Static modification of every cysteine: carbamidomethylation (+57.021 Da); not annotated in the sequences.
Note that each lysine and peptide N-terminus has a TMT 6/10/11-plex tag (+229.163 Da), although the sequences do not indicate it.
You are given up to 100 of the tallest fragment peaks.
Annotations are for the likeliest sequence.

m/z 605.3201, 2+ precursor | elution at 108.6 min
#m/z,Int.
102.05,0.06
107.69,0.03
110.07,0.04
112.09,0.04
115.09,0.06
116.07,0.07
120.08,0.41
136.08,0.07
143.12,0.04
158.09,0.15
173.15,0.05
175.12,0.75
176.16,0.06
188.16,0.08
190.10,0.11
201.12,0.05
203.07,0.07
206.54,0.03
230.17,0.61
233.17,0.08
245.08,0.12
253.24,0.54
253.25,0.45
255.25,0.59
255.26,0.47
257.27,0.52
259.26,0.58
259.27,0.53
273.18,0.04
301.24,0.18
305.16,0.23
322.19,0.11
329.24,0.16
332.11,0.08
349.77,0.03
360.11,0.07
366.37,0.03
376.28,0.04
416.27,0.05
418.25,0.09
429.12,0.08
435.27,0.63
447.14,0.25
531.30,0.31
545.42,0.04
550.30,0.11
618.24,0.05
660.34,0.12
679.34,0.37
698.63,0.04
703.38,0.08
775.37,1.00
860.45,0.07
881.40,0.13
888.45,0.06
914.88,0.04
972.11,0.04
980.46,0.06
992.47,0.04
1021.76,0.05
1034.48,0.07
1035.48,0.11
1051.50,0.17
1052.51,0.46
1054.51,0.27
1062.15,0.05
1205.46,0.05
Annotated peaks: y1 +R = 175.12 | y2 +F = 322.19 | y3 +L = 435.27 | y4 +D = 550.30 | y5 +E = 679.34 | y7 +SD = 881.40 | b1 +V = 329.24 | b2 +S = 416.27 | b3 +D = 531.30 | b4 +E = 660.34 | b5 +D = 775.37 | b6 +L = 888.45 | y1-NH3 = 158.09 | y2-NH3 = 305.16 | y3-NH3 = 418.25 | a1 = 301.24 | internal SDE = 332.11 | internal DED = 360.11 | internal SDED = 447.14 | immonium E = 102.05 | immonium R-NH3 = 112.09 | immonium F = 120.08 | intact tag = 230.17
Assignment: VSDEDLFR
How sure: 99%
Modifications: only the fixed ones; Precursor error: +1.4 ppm; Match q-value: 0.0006

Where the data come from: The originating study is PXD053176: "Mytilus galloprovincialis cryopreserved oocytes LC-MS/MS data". This one is from Mytilus galloprovincialis. Experimental condition: material: oocytes; multiplexed conditions: seawater control, DMSO 1.5 M, ethylene glycol 1.5 M, each cryoprotectant with flash freezing or monitored slow freezing; fraction: 2. Enzymatic digestion was performed using trypsin. Mass spectrometer used: LTQ Orbitrap Elite.